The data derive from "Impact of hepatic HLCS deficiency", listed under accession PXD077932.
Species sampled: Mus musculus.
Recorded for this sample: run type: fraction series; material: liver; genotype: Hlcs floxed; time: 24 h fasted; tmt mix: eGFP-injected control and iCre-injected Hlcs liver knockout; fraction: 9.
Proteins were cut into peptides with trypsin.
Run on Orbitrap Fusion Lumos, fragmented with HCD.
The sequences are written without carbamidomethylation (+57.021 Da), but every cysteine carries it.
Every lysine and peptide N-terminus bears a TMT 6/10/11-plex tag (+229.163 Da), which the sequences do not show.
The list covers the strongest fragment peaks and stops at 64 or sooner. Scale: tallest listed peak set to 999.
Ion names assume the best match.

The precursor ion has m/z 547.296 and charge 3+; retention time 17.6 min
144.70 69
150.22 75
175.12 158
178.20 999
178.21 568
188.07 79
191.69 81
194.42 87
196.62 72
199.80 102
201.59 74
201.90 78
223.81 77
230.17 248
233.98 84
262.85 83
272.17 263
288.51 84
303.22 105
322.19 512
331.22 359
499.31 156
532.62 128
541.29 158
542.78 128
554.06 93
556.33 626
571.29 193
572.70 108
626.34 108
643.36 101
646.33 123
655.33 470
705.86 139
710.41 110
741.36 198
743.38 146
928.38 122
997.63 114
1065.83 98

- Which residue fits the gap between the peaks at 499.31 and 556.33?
  Gap 57.02: glycine (G), residue mass 57.02.

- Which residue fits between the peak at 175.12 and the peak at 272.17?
  It works out to 97.05, which fits proline (P) (residue mass 97.05).

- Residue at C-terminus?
  It is arginine (R).

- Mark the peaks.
  175.12	y1
230.17	intact tag
272.17	y2
303.22	a1
322.19	y5^2
331.22	b1
499.31	b3
541.29	prec-18^3
542.78	y10^2
556.33	b4
571.29	y11^2
626.34	y5-17
643.36	y5
646.33	y13-18^2
655.33	y13^2
710.41	b6
741.36	y6-17

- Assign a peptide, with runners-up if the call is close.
  TPAGPGTADSQRPR - 0.98